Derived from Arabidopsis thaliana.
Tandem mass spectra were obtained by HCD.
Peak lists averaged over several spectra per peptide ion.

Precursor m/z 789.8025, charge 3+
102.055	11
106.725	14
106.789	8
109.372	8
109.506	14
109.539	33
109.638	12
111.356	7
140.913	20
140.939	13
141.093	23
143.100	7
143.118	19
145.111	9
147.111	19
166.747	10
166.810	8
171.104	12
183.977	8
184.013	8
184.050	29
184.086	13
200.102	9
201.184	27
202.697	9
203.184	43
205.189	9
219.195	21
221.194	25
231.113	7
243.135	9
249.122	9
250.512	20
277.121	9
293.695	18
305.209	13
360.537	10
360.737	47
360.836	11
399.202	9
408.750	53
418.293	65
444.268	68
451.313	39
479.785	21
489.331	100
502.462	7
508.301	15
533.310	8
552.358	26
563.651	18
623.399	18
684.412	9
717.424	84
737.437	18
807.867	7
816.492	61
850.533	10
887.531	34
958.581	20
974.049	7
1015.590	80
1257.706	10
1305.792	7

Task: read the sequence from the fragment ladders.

In neutral form, the 3+ precursor at m/z 789.8025 has a mass of 2366.386 Da.

The y ions, taken from the C-terminus, build up from water plus a proton (19.018):
y1 451.313: +432.295 = K(+304.21)
y2 552.358: +101.045 = T
y3 623.399: +71.041 = A
y4 737.437: +114.038 = N
y5 850.533: +113.096 = L/I
Final y -> MH+: 1516.86 = residues left unassigned

b series, N-terminal end first, starting from the mass of a proton (1.007):
b1 418.293: +417.286 = L/I with the terminal +304.21
b2 489.331: +71.038 = A
b4 717.424: +228.093 = possibly D + L/I, or E + V, or M + P, or N + N
b5 816.492: +99.068 = V
b6 887.531: +71.039 = A
b7 958.581: +71.050 = A
b8 1015.590: +57.009 = G
b10 1257.706: +242.116 = possibly E + L/I, or N + Q

Across the two ladders, b 1257.706 to the complement of y 850.533: 260.16 = possibly F + L/I

Together the steps give [+304.2054]-LA<gap 228.093>VAAG<gap 242.116><gap 260.16>LNATK[+304.2054], with each open stretch written as its mass. Leu and Ile weigh the same, so both are written L.

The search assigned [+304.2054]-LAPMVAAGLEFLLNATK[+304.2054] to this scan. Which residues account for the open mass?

The gap of 228.093 is PM, calculated 228.093.
The gap of 242.116 is LE, calculated 242.127.
The gap of 260.16 is FL, calculated 260.152.
Whole peptide: calculated 2366.386 Da, measured 2366.386.

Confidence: 99%
Interpreted peaks:
102.055,imm. E
200.102,int. AAG
231.113,int. MV
243.135,int. LE
249.122,int. EF-CO
277.121,int. EF
305.209,intact tag
399.202,int. APMV
418.293,b1
451.313,y1
489.331,b2
552.358,y2
623.399,y3
717.424,b4
737.437,y4
816.492,b5
850.533,y5
887.531,b6
958.581,b7
1015.590,b8
1257.706,b10